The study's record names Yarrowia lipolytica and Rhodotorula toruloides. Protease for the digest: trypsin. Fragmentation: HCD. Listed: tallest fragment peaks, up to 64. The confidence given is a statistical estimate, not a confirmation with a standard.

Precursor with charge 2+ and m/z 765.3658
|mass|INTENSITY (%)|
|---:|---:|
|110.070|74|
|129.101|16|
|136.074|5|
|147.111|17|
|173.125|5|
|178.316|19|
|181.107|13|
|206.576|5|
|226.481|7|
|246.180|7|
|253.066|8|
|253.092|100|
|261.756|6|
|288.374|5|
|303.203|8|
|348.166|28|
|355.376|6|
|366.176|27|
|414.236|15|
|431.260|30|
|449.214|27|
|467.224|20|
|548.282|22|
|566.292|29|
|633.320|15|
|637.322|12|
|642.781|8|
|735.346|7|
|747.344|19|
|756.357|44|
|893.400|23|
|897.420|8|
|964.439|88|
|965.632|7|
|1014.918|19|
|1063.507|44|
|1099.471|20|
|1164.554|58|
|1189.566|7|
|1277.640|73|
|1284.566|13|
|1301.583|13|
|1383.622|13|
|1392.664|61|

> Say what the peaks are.
147.111 (y1), 246.180 (y2), 303.203 (y3), 431.260 (y4), 633.320 (y6), 893.400 (y8), 964.439 (y9), 1063.507 (y10), 1164.554 (y11), 1277.640 (y12), 1392.664 (y13), 253.092 (b2), 366.176 (b3), 467.224 (b4), 566.292 (b5), 637.322 (b6), 897.420 (b8), 449.214 (b8++), 1099.471 (b10), 642.781 (b12++), 1383.622 (b13), 129.101 (y1-H2O), 414.236 (y4-NH3), 348.166 (b3-H2O), 548.282 (b5-H2O), 756.357 (precursor-H2O++), 110.070 (H immonium)

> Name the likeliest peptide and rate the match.
HDLTVAEMSDQGVK (confidence 99%)

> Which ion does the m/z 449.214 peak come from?
m/z 449.214 = b8++; the first 8 residues (HDLTVAEM), charge 2+.